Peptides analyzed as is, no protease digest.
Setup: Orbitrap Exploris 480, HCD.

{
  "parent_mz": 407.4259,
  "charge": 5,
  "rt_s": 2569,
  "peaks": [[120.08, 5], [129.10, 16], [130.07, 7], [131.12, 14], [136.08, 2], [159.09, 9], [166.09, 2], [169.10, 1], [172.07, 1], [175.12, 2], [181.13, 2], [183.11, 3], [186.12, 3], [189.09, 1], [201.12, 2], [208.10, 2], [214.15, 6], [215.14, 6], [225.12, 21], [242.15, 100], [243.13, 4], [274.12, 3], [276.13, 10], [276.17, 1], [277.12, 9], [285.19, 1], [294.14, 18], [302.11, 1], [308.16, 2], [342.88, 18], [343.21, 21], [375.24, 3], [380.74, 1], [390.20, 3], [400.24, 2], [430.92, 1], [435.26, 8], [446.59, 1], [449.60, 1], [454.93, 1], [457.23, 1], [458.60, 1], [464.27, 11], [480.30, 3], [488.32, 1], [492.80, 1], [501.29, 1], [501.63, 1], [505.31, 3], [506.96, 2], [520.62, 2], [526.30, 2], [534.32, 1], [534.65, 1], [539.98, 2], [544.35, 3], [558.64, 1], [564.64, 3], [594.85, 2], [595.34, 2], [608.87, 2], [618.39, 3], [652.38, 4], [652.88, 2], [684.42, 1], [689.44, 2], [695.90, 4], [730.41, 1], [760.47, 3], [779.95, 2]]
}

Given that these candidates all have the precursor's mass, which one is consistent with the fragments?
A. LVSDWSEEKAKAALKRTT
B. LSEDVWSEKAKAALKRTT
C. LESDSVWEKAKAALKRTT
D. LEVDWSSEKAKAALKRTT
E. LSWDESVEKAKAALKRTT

LEVDWSSEKAKAALKRTT (D).

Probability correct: 0.99
Peaks accounted for: immonium W = 159.09; a2 = 215.14; b2-H2O = 225.12; b2 = 243.13; y7++ = 380.74; y12+++ = 435.26; b4 = 457.23; y13+++ = 464.27; y9++ = 480.30; y4 = 505.31; y14+++ = 526.30; y10++ = 544.35; y15+++ = 564.64; y11++ = 608.87; y5 = 618.39; y12++ = 652.38; y6 = 689.44; y13++ = 695.90; y7 = 760.47